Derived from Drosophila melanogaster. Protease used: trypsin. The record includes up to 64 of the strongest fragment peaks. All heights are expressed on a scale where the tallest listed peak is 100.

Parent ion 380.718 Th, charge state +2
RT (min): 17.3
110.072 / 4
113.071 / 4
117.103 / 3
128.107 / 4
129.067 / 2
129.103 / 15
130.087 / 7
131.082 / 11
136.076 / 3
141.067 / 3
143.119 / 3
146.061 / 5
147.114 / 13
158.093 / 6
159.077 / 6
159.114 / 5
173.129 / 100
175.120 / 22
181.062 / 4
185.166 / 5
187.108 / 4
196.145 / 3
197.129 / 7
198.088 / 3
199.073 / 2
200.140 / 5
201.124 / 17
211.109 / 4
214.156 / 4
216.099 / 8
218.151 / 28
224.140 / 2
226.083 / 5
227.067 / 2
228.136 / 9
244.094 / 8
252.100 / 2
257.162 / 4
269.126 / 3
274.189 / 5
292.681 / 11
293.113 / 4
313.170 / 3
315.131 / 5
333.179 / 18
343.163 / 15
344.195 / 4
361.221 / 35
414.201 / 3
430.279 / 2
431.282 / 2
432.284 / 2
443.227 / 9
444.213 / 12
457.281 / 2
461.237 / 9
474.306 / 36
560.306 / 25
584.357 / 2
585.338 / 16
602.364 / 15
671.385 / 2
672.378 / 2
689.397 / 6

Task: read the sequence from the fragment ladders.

Precursor m/z 380.718, charge 2+, neutral mass 759.421 Da.

From the C-terminus, the y series, with water plus one proton (19.018) as its origin:
y1 175.120: +156.102 = R
y2 274.189: +99.069 = V
y3 361.221: +87.032 = S
y4 474.306: +113.085 = L/I
y5 602.364: +128.058 = Q
y6 689.397: +87.033 = S
From the final y ion to the full peptide (MH+): 71.03 = A

The matching peptide is ASQISVR; 759.424 Da is its calculated mass. Note that the steps do not separate L from I.

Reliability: confident, 99%
What each peak is:
  131.082 a2
  141.067 b2-H2O
  158.093 y1-NH3
  159.077 b2
  175.120 y1
  257.162 y2-NH3
  269.126 b3-H2O
  274.189 y2
  292.681 y5-H2O^2+
  344.195 y3-NH3
  361.221 y3
  457.281 y4-NH3
  474.306 y4
  584.357 y5-H2O
  585.338 y5-NH3
  602.364 y5
  671.385 y6-H2O
  689.397 y6